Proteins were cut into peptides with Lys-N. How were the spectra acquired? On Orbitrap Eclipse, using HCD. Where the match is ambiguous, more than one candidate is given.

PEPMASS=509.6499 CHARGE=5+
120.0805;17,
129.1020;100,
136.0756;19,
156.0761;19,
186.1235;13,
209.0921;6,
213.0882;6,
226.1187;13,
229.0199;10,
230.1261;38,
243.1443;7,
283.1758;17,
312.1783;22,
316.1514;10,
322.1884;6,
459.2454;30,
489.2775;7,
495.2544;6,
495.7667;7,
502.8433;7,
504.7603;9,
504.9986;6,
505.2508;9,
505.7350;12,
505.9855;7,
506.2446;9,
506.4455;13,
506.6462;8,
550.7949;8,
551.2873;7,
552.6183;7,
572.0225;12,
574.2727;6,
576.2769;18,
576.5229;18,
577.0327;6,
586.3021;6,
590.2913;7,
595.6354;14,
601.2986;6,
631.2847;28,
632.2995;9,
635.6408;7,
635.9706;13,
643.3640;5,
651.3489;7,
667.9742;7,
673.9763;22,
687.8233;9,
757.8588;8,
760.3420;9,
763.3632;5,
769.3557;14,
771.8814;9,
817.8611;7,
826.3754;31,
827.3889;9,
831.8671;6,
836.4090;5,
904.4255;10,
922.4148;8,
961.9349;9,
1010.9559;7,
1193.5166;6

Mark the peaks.
mz,ion
120.0805,immonium F
136.0756,immonium Y
156.0761,y1
186.1235,int. GK
213.0882,int. PD
226.1187,b2-NH3
230.1261,y3 2+
243.1443,b2
283.1758,int. PGK
312.1783,y2
316.1514,y5 2+
322.1884,b3-H2O
459.2454,y3
495.2544,int. PGKPD
506.2446,prec-NH3 5+
506.4455,prec-NH3 5+ isotope
506.6462,prec-NH3 5+ 2nd isotope
552.6183,b15 3+
574.2727,y4
595.6354,b16 3+
673.9763,y17 3+
687.8233,y11 2+
760.3420,y6
769.3557,y12 2+
817.8611,y13-NH3 2+
826.3754,y13 2+
904.4255,y15 2+
961.9349,y16 2+

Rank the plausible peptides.
KNPGKPDGVNYIRTDEEGDFRH, probability 99%

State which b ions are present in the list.
b2, b15 and b16.

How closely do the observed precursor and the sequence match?
The m/z should be 509.6503 in theory, so the error is -0.9 ppm.

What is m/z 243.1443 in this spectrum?
The signal at m/z 243.1443 corresponds to b2, namely the first 2 residues (KN), charge 1+.